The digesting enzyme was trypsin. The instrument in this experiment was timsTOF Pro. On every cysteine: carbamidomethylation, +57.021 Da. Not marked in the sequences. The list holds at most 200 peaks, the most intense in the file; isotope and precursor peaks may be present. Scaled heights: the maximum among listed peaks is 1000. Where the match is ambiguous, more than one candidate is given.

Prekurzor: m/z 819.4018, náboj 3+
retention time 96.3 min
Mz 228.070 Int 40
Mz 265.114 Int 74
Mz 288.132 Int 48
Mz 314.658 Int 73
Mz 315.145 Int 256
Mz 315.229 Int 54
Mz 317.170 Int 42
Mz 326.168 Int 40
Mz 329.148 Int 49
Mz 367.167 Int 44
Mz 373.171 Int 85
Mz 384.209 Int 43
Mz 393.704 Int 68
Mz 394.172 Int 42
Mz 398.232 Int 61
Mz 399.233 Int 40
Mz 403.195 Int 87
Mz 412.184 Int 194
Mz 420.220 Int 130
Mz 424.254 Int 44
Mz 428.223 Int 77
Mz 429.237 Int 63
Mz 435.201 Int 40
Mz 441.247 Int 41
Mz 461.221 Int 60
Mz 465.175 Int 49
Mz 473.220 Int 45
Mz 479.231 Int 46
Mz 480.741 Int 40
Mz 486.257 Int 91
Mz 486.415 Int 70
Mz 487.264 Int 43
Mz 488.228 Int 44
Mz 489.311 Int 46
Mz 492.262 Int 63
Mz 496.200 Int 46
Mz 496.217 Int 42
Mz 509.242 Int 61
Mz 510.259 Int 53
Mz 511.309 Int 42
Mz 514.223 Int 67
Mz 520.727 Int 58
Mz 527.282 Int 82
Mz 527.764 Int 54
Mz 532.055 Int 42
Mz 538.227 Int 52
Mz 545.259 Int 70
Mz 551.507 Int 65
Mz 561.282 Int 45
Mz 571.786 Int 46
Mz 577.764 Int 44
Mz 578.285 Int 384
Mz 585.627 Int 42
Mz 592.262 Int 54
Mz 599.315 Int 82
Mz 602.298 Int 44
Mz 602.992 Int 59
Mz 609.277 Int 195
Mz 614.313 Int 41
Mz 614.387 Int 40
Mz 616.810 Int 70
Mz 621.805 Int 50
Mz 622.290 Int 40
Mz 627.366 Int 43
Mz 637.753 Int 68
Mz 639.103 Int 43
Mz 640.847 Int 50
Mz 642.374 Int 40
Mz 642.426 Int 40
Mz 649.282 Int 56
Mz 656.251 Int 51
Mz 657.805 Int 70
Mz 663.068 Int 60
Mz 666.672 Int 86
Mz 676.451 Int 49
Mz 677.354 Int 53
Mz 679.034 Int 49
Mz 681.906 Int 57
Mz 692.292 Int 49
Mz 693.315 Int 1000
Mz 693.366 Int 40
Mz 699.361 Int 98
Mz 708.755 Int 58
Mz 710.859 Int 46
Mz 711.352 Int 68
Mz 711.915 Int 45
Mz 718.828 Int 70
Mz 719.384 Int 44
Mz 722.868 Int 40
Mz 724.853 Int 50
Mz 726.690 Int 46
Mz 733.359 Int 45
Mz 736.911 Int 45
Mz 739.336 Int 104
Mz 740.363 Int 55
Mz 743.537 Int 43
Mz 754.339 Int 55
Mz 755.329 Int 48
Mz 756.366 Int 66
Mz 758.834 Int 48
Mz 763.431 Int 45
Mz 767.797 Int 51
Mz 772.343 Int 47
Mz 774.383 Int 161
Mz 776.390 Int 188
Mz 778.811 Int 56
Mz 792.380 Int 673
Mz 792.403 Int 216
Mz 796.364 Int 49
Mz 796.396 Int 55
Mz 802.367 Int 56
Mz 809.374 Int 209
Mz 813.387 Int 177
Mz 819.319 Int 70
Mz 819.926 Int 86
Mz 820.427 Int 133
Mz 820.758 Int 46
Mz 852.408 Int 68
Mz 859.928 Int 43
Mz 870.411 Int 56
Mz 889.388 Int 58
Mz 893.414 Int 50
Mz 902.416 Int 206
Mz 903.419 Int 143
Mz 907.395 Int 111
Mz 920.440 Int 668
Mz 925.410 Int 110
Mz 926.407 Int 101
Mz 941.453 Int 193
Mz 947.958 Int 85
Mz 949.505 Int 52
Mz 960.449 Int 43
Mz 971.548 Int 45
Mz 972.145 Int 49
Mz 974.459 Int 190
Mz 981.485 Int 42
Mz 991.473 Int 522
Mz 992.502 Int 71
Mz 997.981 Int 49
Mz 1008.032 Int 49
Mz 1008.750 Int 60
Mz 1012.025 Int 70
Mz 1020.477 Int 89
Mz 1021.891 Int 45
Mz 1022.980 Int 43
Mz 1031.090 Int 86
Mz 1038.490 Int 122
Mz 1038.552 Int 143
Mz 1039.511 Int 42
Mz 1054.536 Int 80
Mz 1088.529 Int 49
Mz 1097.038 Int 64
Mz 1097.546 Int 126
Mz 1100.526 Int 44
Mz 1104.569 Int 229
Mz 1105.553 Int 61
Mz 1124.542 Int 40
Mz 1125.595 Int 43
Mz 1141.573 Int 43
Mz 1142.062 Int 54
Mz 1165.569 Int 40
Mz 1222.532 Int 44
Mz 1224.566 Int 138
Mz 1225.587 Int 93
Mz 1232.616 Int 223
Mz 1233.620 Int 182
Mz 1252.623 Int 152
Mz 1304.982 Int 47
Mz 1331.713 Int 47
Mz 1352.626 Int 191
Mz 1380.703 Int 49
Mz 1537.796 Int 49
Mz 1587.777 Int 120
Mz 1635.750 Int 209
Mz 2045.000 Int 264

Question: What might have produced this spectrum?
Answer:
- TYFPETWIWQLAQVDGTGSTR: 99%

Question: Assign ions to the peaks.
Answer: 420.220 y4, 578.285 y6, 693.315 y7, 792.380 y8, 920.440 y9, 991.473 y10, 1104.569 y11, 1232.616 y12, 616.810 y12^2+, 2045.000 y18, 265.114 b2, 412.184 b3, 509.242 b4, 739.336 b6, 925.410 b7, 1038.490 b8, 1224.566 b9, 1352.626 b10, 403.195 y4-NH3, 774.383 y8-H2O, 902.416 y9-H2O, 974.459 y10-NH3, 394.172 b3-H2O, 907.395 b7-H2O, 1020.477 b8-H2O, 813.387 p-H2O^3+, 288.132 int. TW, 315.145 int. WQ, 373.171 int. VDGT, 441.247 int. QLAQ, 903.419 y9-H2O M+1, 926.407 b7 M+1, 1233.620 y12 M+1

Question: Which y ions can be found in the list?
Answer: y4, y6, y7, y8, y9, y10, y11, y12 and y18.

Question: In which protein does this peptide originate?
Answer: Alpha-2-macroglobulin-like (A0A8C1LE88, Cyprinus carpio), residues 752 to 772 (other genes whose proteins hold it: 10).

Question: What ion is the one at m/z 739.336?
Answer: m/z 739.336 is assigned as b6, that is, the first 6 residues (TYFPET), charge 1+.